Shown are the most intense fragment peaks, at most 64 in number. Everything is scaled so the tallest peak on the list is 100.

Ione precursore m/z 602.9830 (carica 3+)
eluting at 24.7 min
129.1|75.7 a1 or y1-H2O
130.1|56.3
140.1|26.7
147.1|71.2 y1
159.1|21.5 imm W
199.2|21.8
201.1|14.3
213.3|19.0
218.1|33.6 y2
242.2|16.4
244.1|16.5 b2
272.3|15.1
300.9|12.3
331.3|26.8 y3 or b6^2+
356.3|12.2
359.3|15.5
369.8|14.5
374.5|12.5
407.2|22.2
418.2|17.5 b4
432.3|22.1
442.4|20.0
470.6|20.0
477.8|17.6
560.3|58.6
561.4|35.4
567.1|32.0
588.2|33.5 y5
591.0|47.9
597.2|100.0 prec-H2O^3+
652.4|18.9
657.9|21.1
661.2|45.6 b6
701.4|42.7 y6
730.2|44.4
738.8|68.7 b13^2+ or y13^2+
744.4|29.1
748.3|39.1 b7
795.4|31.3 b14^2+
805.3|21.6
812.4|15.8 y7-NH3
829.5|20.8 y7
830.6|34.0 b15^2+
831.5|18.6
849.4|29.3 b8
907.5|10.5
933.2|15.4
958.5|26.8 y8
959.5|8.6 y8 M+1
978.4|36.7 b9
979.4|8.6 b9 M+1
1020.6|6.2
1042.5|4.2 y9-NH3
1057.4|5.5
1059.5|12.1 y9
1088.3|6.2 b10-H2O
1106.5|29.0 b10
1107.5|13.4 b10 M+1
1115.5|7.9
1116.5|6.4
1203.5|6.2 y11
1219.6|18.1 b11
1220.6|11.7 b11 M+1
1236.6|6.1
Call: RSSSWGSTEQLKEIAK, probability 99%
Modifications: none; Molecular formula: C77H127N23O27; Mass error: -0.0 ppm; Cleavages seen: 11 of 15; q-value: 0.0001; Protein match: Protein FAM117B (Fam117b, Q3U3E2); Location: 265-280; Species: Mus musculus; Residues the ladder does not order: R1-S2, K12-I14

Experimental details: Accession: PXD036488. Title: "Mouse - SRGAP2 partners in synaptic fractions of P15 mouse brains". The sample was sourced from Mus musculus. Synaptic membranes were prepared by subcellular fractionation and solubilised in CHAPS, then co-immunoprecipitated with antibody cross-linked to protein G magnetic beads. Proteins were digested on the beads with trypsin/LysC and desalted on C18 StageTips. LC-MS/MS was run on an Orbitrap Fusion. Sample conditions: strain: Swiss; material: brain synaptic membrane fraction; time: postnatal day 15; extract: co-immunoprecipitation, on-bead tryptic digest. Digestion protease: trypsin. Peptides were fragmented with HCD and the spectra were recorded on Orbitrap Fusion. Fragment tolerance: 0.5 m/z.